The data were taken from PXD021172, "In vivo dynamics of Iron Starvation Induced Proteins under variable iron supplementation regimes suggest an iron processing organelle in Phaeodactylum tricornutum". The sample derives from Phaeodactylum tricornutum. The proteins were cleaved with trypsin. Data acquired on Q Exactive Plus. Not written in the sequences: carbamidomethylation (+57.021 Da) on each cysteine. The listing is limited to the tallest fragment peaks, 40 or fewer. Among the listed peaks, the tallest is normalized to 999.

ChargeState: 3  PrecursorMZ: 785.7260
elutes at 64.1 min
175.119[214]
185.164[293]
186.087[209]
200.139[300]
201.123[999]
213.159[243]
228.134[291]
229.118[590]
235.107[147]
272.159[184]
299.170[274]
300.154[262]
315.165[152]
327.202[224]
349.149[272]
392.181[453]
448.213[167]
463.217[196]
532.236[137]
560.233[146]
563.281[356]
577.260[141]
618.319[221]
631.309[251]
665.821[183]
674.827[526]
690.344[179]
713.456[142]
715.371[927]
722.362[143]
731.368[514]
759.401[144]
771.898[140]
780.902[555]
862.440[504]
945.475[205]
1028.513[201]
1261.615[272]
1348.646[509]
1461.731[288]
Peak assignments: nothing assigned
Peptide candidates: unassigned